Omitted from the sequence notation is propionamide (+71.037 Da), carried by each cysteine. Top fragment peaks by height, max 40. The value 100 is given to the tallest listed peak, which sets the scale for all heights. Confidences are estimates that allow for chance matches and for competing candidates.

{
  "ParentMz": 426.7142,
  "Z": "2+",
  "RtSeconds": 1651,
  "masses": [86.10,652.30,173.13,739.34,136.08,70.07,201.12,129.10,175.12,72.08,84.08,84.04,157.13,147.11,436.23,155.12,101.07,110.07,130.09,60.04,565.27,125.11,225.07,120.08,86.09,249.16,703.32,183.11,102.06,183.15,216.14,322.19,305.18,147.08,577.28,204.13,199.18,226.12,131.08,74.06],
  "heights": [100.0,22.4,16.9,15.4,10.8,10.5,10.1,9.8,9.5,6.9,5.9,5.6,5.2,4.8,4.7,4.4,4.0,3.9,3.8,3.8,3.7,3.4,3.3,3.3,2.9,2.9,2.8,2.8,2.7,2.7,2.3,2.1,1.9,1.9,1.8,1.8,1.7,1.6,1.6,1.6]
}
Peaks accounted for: 175.12 [y1 +R], 322.19 [y2 +F], 436.23 [y3 +N], 565.27 [y4 +E], 652.30 [y5 +S], 739.34 [y6 +S], 201.12 [b2 +LS], 183.11 [b2-H2O], 173.13 [a2], 60.04 [imm(S)], 84.04 [imm(E-H2O)], 86.10 [imm(L/I)], 102.06 [imm(E)], 120.08 [imm(F)]
Best match: LSSENFR
Estimated confidence: 99%
Modifications: none; Formula: C36H57N11O13; Theoretical neutral mass: 851.4137 Da; Explained intensity: 66%; Cleavages seen: 6 of 6; Source protein: WD repeat-containing protein 81 (WDR81, A0A3S5ZPK5); Protein's organism: Bos taurus; Residues the ladder does not order: none

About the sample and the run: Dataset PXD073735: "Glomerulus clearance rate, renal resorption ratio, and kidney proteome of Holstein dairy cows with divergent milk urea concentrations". Taxonomy: Bos taurus. Sample conditions: strain: German Holstein; material: kidney cortex and medulla; medium: total mixed ration, 15% crude protein. Protein digestion was performed with trypsin. The mass spectrometer used for acquisition was Q Exactive HF.